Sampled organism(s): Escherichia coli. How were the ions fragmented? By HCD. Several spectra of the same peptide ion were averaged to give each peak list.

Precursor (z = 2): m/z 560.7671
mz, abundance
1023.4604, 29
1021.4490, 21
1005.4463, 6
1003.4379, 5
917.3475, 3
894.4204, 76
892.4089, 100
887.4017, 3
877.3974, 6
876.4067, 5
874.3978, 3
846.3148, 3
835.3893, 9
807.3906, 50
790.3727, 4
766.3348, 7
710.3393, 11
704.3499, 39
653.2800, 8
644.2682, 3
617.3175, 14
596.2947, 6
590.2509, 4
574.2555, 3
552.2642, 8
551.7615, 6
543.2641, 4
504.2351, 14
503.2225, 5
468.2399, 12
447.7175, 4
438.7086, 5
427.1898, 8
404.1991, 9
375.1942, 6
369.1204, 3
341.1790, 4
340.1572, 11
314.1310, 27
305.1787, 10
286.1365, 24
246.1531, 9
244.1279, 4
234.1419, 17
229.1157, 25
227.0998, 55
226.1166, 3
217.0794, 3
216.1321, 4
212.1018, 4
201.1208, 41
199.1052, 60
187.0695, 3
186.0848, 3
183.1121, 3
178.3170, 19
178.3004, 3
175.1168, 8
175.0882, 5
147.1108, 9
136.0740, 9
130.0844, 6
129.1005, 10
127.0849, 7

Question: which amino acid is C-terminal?
K (lysine).

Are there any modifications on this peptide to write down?
No.

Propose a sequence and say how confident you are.
PESPNQYASK
How sure: firm, 99%

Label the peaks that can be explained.
147.1108: y1; 234.1419: y2; 305.1787: y3; 468.2399: y4; 596.2947: y5; 710.3393: y6; 807.3906: y7; 404.1991: y7^2+; 894.4204: y8; 447.7175: y8^2+; 1023.4604: y9; 227.0998: b2; 314.1310: b3; 653.2800: b6; 129.1005: y1-18; 130.0844: y1-17; 216.1321: y2-18; 876.4067: y8-18; 877.3974: y8-17; 438.7086: y8-18^2+; 1005.4463: y9-18; 199.1052: a2; 286.1365: a3; 212.1018: PN internal; 217.0794: ES internal; 340.1572: PNQ internal; 427.1898: SPNQ internal; 503.2225: PNQY internal; 574.2555: PNQYA internal; 136.0740: immonium Y

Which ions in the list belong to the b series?
b2, b3 and b6.

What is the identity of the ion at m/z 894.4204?
That peak, m/z 894.4204, is y8: the last 8 residues (SPNQYASK), charge 1+.

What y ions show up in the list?
y1, y2, y3, y4, y5, y6, y7, y8 and y9.

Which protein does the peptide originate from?
DNA topoisomerase 1 (topA, P06612), residues 349 to 358.